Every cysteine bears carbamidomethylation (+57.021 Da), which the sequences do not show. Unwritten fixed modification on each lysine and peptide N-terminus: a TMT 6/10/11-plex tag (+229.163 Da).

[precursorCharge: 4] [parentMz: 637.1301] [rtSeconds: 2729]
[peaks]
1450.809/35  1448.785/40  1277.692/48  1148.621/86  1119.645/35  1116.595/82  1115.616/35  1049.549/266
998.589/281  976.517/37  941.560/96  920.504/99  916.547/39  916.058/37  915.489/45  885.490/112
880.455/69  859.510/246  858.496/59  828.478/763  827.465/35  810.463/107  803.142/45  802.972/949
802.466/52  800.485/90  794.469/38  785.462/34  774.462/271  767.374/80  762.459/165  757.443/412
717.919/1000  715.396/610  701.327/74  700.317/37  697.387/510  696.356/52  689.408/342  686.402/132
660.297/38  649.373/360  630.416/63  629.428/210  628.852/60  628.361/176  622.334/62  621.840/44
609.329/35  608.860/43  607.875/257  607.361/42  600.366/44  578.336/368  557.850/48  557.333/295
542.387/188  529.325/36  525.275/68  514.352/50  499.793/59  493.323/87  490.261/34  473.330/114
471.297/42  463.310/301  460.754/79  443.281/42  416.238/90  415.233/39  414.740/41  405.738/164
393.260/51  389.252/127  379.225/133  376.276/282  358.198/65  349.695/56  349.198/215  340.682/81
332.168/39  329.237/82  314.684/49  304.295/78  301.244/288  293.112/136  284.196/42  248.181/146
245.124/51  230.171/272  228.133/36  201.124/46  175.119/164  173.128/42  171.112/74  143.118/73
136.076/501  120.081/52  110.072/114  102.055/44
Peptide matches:
1. VNNASLIGLGYTQSLRPGVK: 99%
PTMs: only the fixed ones
Formula: C108[13C]8H195N29[15N]2O32
Monoisotopic mass: 2544.4794 Da
Bonds covered: 15 of 19
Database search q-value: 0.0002
From protein: Non-selective voltage-gated ion channel VDAC3 (Vdac3, Q9R1Z0)
Measured neutral mass: 2544.491 Da
Residues the ladder does not order: T12-Q13, S14-L15, P17-V19
Assigned peaks:
717.919	y11++
802.972	y13++
828.478	b6
715.396	b5
697.387	b5-H2O
136.076	Y immonium
689.408	y10++
557.333	b3
301.244	a1
376.276	y1
998.589	b8
230.171	cleaved tag
774.462	y12++
607.875	y9++
859.510	y14++
629.428	y4
628.361	b4
810.463	b6-H2O
941.560	b7
800.485	a6
493.323	y7++
329.237	b1
171.112	int IG
143.118	int IG-CO
393.260	y5++
201.124	int SL
600.366	a4
284.196	int LIG
443.281	b2
173.128	int SL-CO
794.469	y13-NH3++
916.058	y15++
228.133	int GLG
529.325	a3
Likely also present: QISQAYEVLADSK [z=3] - y2 463.310, y3 578.336, y4 649.373, b4 686.402, b5 757.443, y5 762.459, b6 920.504, b7 1049.549, b8 1148.621

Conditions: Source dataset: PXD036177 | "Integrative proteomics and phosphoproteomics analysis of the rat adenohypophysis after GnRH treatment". The sample under study is from Rattus norvegicus. Sample details: material: adenohypophysis; multiplexed conditions: negative control and GnRH (gonadorelin) treated. The enzyme used for digestion was trypsin. Measured on Q Exactive HF (HCD).